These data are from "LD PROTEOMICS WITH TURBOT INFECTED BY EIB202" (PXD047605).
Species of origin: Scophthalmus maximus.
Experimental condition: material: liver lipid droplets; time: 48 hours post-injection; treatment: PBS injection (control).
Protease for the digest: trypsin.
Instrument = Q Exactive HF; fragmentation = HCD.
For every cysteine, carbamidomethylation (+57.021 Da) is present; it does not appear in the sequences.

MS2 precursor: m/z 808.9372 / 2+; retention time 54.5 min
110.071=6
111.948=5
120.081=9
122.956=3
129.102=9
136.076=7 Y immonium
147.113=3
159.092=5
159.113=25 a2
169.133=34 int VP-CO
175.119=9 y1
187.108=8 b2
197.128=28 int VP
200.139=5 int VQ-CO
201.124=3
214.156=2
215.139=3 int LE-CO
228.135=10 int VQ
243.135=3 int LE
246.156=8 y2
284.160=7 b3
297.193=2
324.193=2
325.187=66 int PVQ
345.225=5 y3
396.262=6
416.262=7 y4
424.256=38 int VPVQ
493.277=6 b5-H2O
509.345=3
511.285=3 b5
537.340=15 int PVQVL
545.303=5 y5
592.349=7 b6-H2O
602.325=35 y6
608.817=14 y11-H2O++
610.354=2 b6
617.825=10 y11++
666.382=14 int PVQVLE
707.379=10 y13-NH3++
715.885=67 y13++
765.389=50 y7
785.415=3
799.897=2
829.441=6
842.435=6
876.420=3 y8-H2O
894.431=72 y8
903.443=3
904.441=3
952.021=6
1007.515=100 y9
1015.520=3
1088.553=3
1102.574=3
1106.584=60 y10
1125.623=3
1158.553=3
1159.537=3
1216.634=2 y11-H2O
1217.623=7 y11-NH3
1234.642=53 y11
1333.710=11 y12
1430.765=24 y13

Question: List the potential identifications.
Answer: {"SVPVQVLEYGEAVAR": "99%"}

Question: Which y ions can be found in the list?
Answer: y1, y2, y3, y4, y5, y6, y7, y8, y9, y10, y11, y12 and y13.

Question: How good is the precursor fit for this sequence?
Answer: Against the calculated m/z of 808.9358, the error is +1.8 ppm.